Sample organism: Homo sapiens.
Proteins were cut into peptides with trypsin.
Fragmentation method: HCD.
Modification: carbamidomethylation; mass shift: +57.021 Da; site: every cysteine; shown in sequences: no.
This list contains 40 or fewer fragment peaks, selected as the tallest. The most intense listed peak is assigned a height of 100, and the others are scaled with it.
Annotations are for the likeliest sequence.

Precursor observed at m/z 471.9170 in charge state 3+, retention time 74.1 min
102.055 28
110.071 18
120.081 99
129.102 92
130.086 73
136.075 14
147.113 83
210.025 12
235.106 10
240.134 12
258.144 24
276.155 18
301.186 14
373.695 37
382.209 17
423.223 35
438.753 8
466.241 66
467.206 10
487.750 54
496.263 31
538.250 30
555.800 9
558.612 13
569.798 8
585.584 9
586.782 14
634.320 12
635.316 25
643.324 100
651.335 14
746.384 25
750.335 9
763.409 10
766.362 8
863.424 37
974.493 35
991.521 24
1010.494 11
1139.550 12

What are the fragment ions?
147.113 (y1), 276.155 (y2), 423.223 (y3), 538.250 (y4), 651.335 (y5), 766.362 (y6), 586.782 (y9²⁺), 643.324 (y10²⁺), 763.409 (b6), 382.209 (b6²⁺), 438.753 (b7²⁺), 991.521 (b8), 496.263 (b8²⁺), 569.798 (b9²⁺), 634.320 (b10²⁺), 129.102 (y1-H2O), 130.086 (y1-NH3), 258.144 (y2-H2O), 746.384 (b6-NH3), 373.695 (b6-NH3²⁺), 974.493 (b8-NH3), 487.750 (b8-NH3²⁺), 466.241 (precursor-NH3³⁺), 102.055 (imm E), 120.081 (imm F), 136.075 (imm Y)

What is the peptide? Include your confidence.
  KLRYSDLDFEK (confidence 0.99)